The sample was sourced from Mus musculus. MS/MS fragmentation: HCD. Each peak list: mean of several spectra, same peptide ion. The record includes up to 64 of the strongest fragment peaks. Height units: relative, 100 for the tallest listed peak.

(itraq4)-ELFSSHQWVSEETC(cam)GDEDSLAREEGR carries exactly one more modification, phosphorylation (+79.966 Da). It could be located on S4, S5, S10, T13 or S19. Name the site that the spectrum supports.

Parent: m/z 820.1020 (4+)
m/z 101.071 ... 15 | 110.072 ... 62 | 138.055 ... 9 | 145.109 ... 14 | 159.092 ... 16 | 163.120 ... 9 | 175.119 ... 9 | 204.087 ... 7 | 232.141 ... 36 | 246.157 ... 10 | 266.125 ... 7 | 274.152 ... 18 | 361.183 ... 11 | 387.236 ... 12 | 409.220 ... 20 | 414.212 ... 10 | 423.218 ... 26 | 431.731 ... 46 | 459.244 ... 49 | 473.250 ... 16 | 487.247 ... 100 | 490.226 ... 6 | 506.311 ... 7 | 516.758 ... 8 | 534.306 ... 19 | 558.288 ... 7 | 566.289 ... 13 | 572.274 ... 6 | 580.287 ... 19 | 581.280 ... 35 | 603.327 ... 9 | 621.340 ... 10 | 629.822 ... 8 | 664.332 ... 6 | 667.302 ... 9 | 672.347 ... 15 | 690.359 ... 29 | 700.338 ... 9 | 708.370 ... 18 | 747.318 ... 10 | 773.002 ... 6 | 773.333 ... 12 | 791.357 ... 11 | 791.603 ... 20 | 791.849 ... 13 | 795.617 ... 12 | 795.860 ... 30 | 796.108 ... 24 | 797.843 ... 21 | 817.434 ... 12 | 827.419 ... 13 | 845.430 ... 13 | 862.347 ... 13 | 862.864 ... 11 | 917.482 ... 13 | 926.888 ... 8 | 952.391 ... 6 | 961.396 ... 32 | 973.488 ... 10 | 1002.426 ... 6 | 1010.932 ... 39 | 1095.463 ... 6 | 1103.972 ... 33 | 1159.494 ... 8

Agreement with y14(2+) at 797.843 and y16(2+) at 926.888 is found for S10 but not for T13. The site that agrees with b6(2+) at 423.218, b7(2+) at 487.247 and b8(2+) at 580.287 is S10 and not S5. S10, not S4, is consistent with b6(2+) at 423.218, b7(2+) at 487.247 and b8(2+) at 580.287. Site assignment: S10 ((itraq4)-ELFSSHQWVS(ph)EETC(cam)GDEDSLAREEGR).

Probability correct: 99%
Peak assignments:
immonium Q 101.071
immonium H 110.072
cleaved tag 145.109
immonium W 159.092
y1 175.119
y2 232.141
a1 246.157
int. HQ 266.125
b1 274.152
y3 361.183
b2 387.236
b6-H2O(2+) 414.212
b6(2+) 423.218
y8(2+) 459.244
b7(2+) 487.247
y4 490.226
a3 506.311
y9(2+) 516.758
b3 534.306
y10-H2O(2+) 572.274
b8(2+) 580.287
y10(2+) 581.280
b4-H2O 603.327
b4 621.340
b9(2+) 629.822
b10-H3PO4(2+) 664.332
y12(2+) 667.302
b5-H2O 690.359
y6-NH3 700.338
b5 708.370
y13(2+) 747.318
y14(2+) 797.843
a6 817.434
b6-H2O 827.419
b6 845.430
y8 917.482
y16(2+) 926.888
y17-H3PO4(2+) 961.396
b7 973.488
y18-H3PO4(2+) 1010.932
y19-H3PO4(2+) 1103.972